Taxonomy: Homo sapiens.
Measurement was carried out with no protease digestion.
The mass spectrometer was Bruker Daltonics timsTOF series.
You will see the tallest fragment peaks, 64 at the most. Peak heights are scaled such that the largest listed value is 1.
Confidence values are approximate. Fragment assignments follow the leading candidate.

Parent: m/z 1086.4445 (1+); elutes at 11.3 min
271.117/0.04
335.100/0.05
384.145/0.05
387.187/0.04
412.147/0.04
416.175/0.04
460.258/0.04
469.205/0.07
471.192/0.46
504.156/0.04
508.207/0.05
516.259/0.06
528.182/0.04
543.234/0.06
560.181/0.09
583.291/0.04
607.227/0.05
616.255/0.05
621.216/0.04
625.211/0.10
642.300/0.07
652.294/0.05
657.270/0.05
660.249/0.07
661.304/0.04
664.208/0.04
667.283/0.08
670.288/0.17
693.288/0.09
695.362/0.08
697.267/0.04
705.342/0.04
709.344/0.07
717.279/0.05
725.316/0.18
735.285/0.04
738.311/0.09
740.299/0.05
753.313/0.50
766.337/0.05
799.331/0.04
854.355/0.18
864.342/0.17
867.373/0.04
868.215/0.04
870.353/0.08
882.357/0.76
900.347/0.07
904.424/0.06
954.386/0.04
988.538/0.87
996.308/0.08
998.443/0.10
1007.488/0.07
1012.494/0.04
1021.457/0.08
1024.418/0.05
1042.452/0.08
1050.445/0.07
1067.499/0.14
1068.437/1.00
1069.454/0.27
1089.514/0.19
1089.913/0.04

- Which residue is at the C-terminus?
  That is tryptophan (W).

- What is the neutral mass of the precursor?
  Applying (m/z − 1.00728) × 1 yields 1085.437 Da.

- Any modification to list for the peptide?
  None.

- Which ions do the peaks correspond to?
  y3 +HEW = 471.19; y5 +QA = 670.29; y6 +E = 799.33; y7 +A = 870.35; b6 = 616.26; b7 +H = 753.31; b8 +E = 882.36; y5-H2O = 652.29; b5-NH3 = 528.18; b7-H2O = 735.29; b8-H2O = 864.34; a7 = 725.32; a8 = 854.36; parent-H2O = 1068.44; internal-SAEQ = 416.18; parent-H2O isotope = 1069.45

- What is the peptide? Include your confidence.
  1) ESAEQAHEW, 0.99

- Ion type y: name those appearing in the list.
  y3, y5, y6 and y7.

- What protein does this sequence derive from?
  Arf-GAP with Rho-GAP domain, ANK repeat and PH domain-containing protein 1 (ARAP1, Q96P48), residues 833 to 841.

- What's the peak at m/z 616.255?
  What appears at m/z 616.255 is b6, namely the first 6 residues (ESAEQA), charge 1+.

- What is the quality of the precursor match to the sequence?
  Since the calculated m/z is 1086.4487, the error works out to -3.8 ppm.